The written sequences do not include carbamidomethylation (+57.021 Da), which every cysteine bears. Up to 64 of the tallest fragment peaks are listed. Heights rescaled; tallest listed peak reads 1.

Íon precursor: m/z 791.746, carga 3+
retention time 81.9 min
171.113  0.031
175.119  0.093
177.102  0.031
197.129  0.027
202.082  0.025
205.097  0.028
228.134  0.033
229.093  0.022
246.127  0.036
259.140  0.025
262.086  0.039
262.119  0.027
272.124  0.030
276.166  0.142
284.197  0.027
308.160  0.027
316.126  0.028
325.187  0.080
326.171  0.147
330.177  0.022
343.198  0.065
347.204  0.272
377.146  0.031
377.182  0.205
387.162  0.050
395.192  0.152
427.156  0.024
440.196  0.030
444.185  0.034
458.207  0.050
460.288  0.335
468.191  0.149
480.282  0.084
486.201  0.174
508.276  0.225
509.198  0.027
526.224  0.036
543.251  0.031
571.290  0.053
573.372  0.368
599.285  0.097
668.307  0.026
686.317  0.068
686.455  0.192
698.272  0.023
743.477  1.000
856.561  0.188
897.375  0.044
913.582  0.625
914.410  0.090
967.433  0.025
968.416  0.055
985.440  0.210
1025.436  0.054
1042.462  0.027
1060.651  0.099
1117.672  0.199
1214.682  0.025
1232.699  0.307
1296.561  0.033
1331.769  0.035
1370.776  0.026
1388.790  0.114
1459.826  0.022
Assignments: y1 +R (175.119); y2 +T (276.166); y3 +A (347.204); y4 +L (460.288); y5 +L (573.372); y6 +L (686.455); y7 +G (743.477); y8 +L (856.561); y9 +G (913.582); y10 +F (1060.651); y11 +G (1117.672); y12 +D (1232.699); y13 +V (1331.769); y14 +G (1388.790); y15 +A (1459.826); b3 +[Gln->pyro-Glu]-QLT (326.171); b4 +C (486.201); b5 +I (599.285); b6 +S (686.317); b8 +NN (914.410); b9 +A (985.440); b10 +G (1042.462); y2-NH3 (259.140); y3-NH3 (330.177); y12-H2O (1214.682); y14-H2O (1370.776); b3-H2O (308.160); b4-H2O (468.191); b6-H2O (668.307); b8-NH3 (897.375); b9-H2O (967.433); b9-NH3 (968.416); b10-NH3 (1025.436); b13-NH3 (1296.561); a2 (197.129); a4 (458.207); a5 (571.290); int(GL) (171.113); int(GF-CO) (177.102); int(SN) (202.082); int(GF) (205.097); int(AGV) (228.134); int(NN) (229.093); int(TC) (262.086); int(GFG) (262.119); int(GVD) (272.124); int(LGL) (284.197); int(SNN) (316.126); int(DGFG) (377.146); int(SNNA) (387.162)
Shortlist:
#1 [Gln->pyro-Glu]-QLTCISNNAGVDGFGLGLLLATR, probability 99%
Modifications: cyclisation to pyroglutamate on the N-terminus; Elemental formula: C103H169N29O33S; Monoisotopic mass: 2372.2158 Da; Bonds covered: 19 of 22; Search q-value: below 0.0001

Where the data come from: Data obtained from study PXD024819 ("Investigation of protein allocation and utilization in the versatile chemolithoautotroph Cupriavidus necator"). Taxonomy: Cupriavidus necator H16. Experimental condition: strain: H16 (DSM 428); genome: GCA_000009285.2; material: whole cells; setting: chemostat steady state; medium: minimal medium, ammonium limitation (fructose carbon source); dilution rate: 0.25 per hour. The sample was digested using trypsin. Fragmentation was carried out by HCD, with Q Exactive HF as the instrument.